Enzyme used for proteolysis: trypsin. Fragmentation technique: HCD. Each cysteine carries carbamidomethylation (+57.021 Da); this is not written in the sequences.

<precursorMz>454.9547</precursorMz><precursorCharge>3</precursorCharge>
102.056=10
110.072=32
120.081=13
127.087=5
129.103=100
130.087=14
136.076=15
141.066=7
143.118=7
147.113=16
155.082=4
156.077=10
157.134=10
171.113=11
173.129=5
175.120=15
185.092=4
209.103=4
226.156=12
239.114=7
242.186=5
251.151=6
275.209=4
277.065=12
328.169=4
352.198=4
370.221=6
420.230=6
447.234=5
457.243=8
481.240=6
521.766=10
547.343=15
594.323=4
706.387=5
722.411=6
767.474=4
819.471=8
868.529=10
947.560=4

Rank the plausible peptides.
LGVPKTHLELKK
Match probability: 0.99

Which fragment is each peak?
147.113 y1; 275.209 y2; 767.474 y6; 868.529 y7; 547.343 y9(2+); 171.113 b2; 129.103 y1-H2O; 130.087 y1-NH3; 143.118 a2; 242.186 a3; 352.198 internal-THL; 481.240 internal-THLE; 706.387 internal-PKTHLE; 102.056 immonium E; 110.072 immonium H

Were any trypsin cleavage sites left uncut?
The number of missed sites is 2: after K5 and K11.

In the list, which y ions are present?
y1, y2, y6, y7 and y9.

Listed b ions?
b2.

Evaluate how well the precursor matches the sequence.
+2.1 ppm, based on a calculated m/z of 454.9538.